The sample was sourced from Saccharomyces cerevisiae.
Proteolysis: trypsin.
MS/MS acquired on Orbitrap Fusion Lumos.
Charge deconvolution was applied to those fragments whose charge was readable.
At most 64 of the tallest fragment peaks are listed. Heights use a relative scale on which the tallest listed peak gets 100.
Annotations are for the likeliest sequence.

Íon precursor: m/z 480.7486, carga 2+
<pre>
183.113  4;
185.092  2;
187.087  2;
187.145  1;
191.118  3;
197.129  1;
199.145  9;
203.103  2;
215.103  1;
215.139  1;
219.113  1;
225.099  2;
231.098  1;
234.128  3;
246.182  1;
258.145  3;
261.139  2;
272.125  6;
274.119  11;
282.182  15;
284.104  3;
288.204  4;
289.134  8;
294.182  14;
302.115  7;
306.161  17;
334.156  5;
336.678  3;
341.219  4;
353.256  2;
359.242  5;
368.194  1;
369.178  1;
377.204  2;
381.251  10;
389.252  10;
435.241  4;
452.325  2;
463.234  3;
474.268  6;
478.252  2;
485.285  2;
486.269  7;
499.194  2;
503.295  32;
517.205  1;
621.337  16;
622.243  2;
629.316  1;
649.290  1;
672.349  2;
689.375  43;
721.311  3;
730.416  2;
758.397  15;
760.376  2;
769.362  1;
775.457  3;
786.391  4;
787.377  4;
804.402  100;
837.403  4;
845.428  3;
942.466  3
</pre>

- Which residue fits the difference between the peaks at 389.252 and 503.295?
  The match is asparagine (N): gap 114.043, residue mass 114.043.

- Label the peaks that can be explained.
  y_2: 288.204
y_3: 389.252
y_4: 503.295
y_5: 689.375
y_6: 804.402
b_3: 272.125
y_4-H2O: 485.285
y_4-NH3: 486.269
y_5-NH3: 672.349
y_5-NH3++: 336.678
y_6-NH3: 787.377
internal TI-CO: 187.145
internal TI-H2O: 197.129
internal VD: 215.103
internal TI: 215.139
internal DW-CO: 274.119
internal DW: 302.115
internal DWNT: 517.205

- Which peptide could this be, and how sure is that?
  {"GVDWNTIR": 0.99}

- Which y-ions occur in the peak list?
  y2, y3, y4, y5 and y6.

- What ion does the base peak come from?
  Ion y_6 is the peak at m/z 804.402: the last 6 residues (DWNTIR), charge 1+.